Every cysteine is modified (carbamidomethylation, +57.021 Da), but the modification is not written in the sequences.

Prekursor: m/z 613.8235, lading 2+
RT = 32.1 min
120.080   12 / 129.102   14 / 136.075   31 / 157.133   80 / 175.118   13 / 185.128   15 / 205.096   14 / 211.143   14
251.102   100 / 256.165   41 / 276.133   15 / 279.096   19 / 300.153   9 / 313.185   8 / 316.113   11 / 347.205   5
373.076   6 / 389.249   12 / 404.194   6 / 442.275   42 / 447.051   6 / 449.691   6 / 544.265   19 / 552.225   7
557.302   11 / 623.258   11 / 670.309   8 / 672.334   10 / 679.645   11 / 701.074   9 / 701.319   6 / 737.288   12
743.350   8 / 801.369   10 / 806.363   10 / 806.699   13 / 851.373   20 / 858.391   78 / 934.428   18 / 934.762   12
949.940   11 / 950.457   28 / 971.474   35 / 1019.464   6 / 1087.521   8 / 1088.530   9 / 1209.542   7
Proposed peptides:
- AAILGEDDPVAR, 0.99
Modified residues: none | Backbone bonds with an ion: 7 of 11 | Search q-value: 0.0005 | Order taken from the database: A1-I3, P9-A11
Fragment annotation:
120.080   12 = ? / 129.102   14 = ? / 136.075   31 = ? / 157.133   80 = ? / 175.118   13 = y1 / 185.128   15 = ? / 205.096   14 = ? / 211.143   14 = ?
251.102   100 = ? / 256.165   41 = b3 / 276.133   15 = ? / 279.096   19 = ? / 300.153   9 = int LGE / 313.185   8 = ? / 316.113   11 = ? / 347.205   5 = ?
373.076   6 = ? / 389.249   12 = ? / 404.194   6 = ? / 442.275   42 = y4 / 447.051   6 = ? / 449.691   6 = ? / 544.265   19 = ? / 552.225   7 = ?
557.302   11 = y5 / 623.258   11 = ? / 670.309   8 = ? / 672.334   10 = y6 / 679.645   11 = ? / 701.074   9 = ? / 701.319   6 = ? / 737.288   12 = ?
743.350   8 = ? / 801.369   10 = y7 / 806.363   10 = ? / 806.699   13 = ? / 851.373   20 = ? / 858.391   78 = y8 / 934.428   18 = ? / 934.762   12 = ?
949.940   11 = ? / 950.457   28 = ? / 971.474   35 = y9 / 1019.464   6 = ? / 1087.521   8 = ? / 1088.530   9 = ? / 1209.542   7 = ?

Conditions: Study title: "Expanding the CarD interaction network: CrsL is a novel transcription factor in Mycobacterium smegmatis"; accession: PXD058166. The sample analysed here came from Mycolicibacterium smegmatis. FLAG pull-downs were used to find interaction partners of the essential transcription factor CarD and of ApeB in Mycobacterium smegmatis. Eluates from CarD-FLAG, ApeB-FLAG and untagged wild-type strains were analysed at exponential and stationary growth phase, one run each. The sample: material: cells; genotype: CarD-FLAG; treatment: anhydrotetracycline induction; dose: 1 ng/mL anhydrotetracycline; time: stationary phase (24 h); medium: Middlebrook 7H9 with 0.2% glycerol and 0.05% Tween 80; extract: anti-FLAG immunoprecipitation eluate. Peptides were generated by digestion with trypsin. Instrument: Orbitrap Fusion Lumos; fragmentation: HCD.